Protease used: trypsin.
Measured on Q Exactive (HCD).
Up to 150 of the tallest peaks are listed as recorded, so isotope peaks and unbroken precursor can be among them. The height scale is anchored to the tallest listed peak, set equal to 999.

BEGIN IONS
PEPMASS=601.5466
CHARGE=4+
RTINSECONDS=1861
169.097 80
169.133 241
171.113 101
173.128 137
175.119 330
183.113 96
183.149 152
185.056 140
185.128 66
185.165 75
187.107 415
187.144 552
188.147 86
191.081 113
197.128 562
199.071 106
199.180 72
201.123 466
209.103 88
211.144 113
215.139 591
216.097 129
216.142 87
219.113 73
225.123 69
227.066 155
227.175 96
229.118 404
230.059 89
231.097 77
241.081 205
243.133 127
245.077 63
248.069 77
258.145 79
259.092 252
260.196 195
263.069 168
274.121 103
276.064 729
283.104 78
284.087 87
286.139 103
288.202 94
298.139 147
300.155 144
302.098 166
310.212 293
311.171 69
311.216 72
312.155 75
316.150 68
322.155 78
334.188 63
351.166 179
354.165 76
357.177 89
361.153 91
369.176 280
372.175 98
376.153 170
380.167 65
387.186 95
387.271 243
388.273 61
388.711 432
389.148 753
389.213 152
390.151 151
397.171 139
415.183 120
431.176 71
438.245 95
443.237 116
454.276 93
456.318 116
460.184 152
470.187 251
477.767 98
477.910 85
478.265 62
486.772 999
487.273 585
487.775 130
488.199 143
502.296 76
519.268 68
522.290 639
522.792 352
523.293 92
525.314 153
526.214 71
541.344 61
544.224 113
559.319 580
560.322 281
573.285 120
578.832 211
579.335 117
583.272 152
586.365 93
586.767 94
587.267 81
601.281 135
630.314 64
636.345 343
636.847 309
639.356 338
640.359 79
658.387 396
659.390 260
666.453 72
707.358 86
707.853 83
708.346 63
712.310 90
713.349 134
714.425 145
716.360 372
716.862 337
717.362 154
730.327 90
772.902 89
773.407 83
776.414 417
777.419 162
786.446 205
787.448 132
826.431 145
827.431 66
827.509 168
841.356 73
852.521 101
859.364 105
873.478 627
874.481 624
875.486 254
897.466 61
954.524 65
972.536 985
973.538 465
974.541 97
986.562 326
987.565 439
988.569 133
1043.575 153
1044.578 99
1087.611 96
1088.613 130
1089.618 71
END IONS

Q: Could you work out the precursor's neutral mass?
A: Taking the proton mass 1.00728 off the m/z and then multiplying by 4 gives 2402.157 Da.

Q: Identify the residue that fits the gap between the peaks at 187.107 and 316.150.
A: A gap of 129.043 fits glutamate (E), residue mass 129.043.

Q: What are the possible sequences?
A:
* SVEDGIEELC(cam)DLAPVHNAGHLK, 0.99

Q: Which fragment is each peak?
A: [(169.097, "b2-H2O"), (187.107, "b2"), (260.196, "y2"), (284.087, "EDG-H2O internal"), (286.139, "DGI internal"), (298.139, "b3-H2O"), (300.155, "GIE internal"), (302.098, "EDG internal"), (316.150, "b3"), (334.188, "PVH internal"), (354.165, "IEE-H2O internal"), (372.175, "IEE internal"), (380.167, "HNAG internal"), (388.711, "y7++"), (389.148, "LC(cam)D internal"), (389.213, "y7++ M+1"), (390.151, "LC(cam)D internal M+1"), (415.183, "EDGI internal"), (431.176, "b4"), (438.245, "y8++"), (454.276, "y4"), (460.184, "C(cam)DLA internal"), (470.187, "b5-H2O"), (477.910, "y13+++"), (486.772, "y9++"), (487.273, "y9++ M+1"), (487.775, "y9++ M+2"), (488.199, "b5"), (519.268, "PVHNA internal"), (522.290, "y10++"), (522.792, "y10++ M+1"), (523.293, "y10++ M+2"), (525.314, "y5"), (578.832, "y11++"), (579.335, "y11++ M+1"), (583.272, "b6-H2O"), (636.345, "y12++"), (636.847, "y12++ M+1"), (639.356, "y6"), (640.359, "y6 M+1"), (707.358, "y13-H2O++"), (712.310, "b7-H2O"), (716.360, "y13++"), (716.862, "y13++ M+1"), (717.362, "y13++ M+2"), (730.327, "b7"), (772.902, "y14++"), (773.407, "y14++ M+1"), (776.414, "y7"), (777.419, "y7 M+1"), (841.356, "b8-H2O"), (859.364, "b8"), (972.536, "y9"), (973.538, "y9 M+1"), (974.541, "y9 M+2"), (1043.575, "y10"), (1044.578, "y10 M+1")]

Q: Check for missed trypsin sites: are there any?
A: Zero missed sites.

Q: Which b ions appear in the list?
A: b2, b3, b4, b5, b7 and b8.

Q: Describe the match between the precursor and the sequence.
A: Against the calculated m/z of 601.5457, the error is +1.5 ppm.

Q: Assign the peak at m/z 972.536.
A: The annotation at m/z 972.536 is y9, which stands for the last 9 residues (PVHNAGHLK), charge 1+.